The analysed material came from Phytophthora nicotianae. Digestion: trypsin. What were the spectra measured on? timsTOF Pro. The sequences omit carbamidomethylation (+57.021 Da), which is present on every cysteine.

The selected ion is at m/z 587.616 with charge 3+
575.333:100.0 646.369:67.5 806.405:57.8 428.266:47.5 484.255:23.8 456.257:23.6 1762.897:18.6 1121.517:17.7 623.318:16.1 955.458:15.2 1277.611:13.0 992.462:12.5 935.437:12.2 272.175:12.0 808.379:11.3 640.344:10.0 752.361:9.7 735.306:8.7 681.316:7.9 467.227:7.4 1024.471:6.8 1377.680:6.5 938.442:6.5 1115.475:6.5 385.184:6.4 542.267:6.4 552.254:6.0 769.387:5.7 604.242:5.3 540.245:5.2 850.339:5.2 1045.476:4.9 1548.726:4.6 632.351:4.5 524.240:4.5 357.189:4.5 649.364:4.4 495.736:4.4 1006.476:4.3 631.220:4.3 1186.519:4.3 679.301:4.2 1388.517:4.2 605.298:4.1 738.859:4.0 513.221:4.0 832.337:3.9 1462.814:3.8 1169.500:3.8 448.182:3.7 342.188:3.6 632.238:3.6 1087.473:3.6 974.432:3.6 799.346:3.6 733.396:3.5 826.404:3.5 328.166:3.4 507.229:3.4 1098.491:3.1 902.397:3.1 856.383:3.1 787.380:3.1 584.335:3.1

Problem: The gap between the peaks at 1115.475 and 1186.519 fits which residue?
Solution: They sit 71.044 apart, and that matches alanine (A) (residue mass 71.037).

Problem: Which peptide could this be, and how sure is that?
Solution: GVNNVGVEGECAFGVPR
Confidence: 0.99
Close rivals: -

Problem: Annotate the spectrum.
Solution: [(272.175, "y2"), (428.266, "y4"), (575.333, "y5"), (646.369, "y6"), (806.405, "y7"), (935.437, "y8"), (992.462, "y9"), (1121.517, "y10"), (1277.611, "y12"), (385.184, "b4"), (484.255, "b5"), (640.344, "b7"), (769.387, "b8"), (826.404, "b9"), (955.458, "b10"), (1115.475, "b11"), (1186.519, "b12"), (974.432, "y9-H2O"), (552.254, "y10-H2O++"), (467.227, "b5-NH3"), (524.240, "b6-NH3"), (623.318, "b7-NH3"), (752.361, "b8-NH3"), (808.379, "b9-H2O"), (1169.500, "b12-NH3"), (357.189, "a4"), (456.257, "a5")]

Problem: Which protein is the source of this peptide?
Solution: cathepsin X (AM587_10013602, A0A0W8CD52), residues 286 to 302; number of other genes with the same peptide: 2.